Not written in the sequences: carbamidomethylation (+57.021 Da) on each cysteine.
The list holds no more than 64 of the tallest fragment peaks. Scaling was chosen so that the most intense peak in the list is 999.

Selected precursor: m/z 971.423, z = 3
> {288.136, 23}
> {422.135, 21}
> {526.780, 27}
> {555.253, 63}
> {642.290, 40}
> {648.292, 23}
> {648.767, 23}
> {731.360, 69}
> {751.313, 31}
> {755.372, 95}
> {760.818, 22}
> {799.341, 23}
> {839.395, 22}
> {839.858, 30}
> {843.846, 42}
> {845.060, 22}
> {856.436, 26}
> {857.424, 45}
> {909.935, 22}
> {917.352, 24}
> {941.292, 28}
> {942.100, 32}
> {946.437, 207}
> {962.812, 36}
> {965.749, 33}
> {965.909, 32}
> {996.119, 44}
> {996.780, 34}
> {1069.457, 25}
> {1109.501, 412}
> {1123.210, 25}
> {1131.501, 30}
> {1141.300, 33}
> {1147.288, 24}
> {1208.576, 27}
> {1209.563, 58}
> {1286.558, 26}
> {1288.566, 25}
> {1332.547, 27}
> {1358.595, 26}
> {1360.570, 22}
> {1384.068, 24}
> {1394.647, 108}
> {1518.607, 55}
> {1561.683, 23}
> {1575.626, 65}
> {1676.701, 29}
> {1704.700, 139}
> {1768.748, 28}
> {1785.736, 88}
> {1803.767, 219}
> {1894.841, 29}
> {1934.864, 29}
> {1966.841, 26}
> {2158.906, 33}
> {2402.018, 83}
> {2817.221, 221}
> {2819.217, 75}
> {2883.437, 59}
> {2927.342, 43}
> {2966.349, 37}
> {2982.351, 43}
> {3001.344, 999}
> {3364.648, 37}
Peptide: SHSTQTLTCNSDGEWVYN[+0.9840]TFCIYK
Conf.: 80%
Fragment annotation:
- y8^2+, 555.253
- b6, 642.290
- b7, 755.372
- b8-NH3, 839.395
- y13-NH3^2+, 839.858
- b15-H2O^2+, 843.846
- y7, 946.437
- precursor-NH3^3+, 965.749
- y8, 1109.501
- y9, 1208.576
- b12, 1332.547
- y10, 1394.647
- b14, 1518.607
- a15, 1676.701
- b15, 1704.700
- b16-H2O, 1785.736
- b16, 1803.767
- b17, 1966.841

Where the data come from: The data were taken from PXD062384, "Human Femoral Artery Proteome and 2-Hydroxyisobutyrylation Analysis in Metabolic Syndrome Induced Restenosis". The sample comes from Homo sapiens. Protease: trypsin. The instrument was timsTOF Pro. Peaks come from MaxQuant's processed lists, in which most multiply charged fragments are given as 1+.